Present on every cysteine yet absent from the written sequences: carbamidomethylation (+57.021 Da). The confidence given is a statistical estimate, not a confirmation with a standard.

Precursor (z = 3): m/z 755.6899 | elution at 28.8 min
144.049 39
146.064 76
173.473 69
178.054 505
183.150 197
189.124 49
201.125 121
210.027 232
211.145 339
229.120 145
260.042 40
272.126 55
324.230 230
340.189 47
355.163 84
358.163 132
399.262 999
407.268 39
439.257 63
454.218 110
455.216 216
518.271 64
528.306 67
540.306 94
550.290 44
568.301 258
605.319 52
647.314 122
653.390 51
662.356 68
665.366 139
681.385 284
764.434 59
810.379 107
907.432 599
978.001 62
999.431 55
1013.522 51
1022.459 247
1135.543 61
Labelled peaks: {"518.271": "y5", "647.314": "y6 +E", "810.379": "y7 +Y", "907.432": "y8 +P", "454.218": "y8++", "1022.459": "y9 +D", "1135.543": "y10 +I", "272.126": "b3 +DGV", "355.163": "b4-H2O", "999.431": "b10-H2O", "439.257": "internal-LIDP"}
Proposed peptide: DGVTVADETELIDPYENTGAR
Assignment confidence: strong
PTMs: none; Molecular formula: C95H149N25O39; Precursor error: +1.5 ppm; Explained intensity: 25%; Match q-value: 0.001; Measured neutral mass: 2264.048 Da; Order not shown by the fragments: D1-V3, T4-L11, N17-R21

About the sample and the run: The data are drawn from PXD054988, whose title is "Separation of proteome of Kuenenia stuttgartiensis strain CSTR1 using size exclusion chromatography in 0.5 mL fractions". The analysed material came from Candidatus Kuenenia stuttgartensis. Conditions of this sample: run type: fraction series; strain: CSTR1; material: cell extract; extract: size exclusion fraction F17 (0.5 mL); fraction: F17. Digestion enzyme: trypsin. The peptide ions were fragmented by HCD; the mass spectrometer was Orbitrap Fusion.